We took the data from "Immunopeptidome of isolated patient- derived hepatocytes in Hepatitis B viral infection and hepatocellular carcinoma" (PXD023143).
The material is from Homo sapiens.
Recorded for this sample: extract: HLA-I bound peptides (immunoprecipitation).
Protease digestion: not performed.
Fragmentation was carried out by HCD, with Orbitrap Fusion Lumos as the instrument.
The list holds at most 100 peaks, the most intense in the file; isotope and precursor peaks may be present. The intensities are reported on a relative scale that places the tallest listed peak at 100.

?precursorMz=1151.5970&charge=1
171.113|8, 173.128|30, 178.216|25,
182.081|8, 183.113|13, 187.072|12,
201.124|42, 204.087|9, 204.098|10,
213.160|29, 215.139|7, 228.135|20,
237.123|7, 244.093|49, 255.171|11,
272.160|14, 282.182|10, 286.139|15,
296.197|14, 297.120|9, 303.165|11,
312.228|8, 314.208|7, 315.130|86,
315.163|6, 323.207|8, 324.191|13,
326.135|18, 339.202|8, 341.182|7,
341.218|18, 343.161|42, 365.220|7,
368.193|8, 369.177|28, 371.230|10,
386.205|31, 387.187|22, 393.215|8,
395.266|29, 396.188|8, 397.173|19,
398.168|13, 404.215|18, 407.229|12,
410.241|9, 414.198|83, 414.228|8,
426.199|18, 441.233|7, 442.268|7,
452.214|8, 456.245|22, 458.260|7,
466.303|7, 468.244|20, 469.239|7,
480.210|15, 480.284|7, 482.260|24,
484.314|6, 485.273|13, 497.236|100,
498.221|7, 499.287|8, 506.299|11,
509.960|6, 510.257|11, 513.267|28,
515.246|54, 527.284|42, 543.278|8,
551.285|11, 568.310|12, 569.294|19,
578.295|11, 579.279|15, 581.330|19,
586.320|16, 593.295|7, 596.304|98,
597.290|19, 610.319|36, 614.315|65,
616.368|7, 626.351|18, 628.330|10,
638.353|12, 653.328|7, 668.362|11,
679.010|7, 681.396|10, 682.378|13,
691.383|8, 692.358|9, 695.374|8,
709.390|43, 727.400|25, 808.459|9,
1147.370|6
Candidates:
1) TVADQVLVGSY [near certain, 99%]
Formula: C51H82N12O18; Source protein: Eukaryotic translation initiation factor 6 (EIF6, P56537); Position in protein: 141-151; Residues whose order the peaks leave open: T1-V2, G9-S10
Ions assigned: b5-18 (497.24); b6-18 (596.30); int(ADQ) (315.13); int(VADQ) (414.20); b6 (614.32); b5 (515.25); b7-18 (709.39); b2 (201.12); int(DQV) (343.16); a2 (173.13); b7 (727.40); int(DQVL) (456.25); b4 (387.19); b6-17 (597.29); y3 (326.14); int(QVL) (341.22); a6 (586.32); int(VAD) (286.14); b3 (272.16); b8-18 (808.46); int(VLV) (312.23); y1 (182.08); b5-17 (498.22)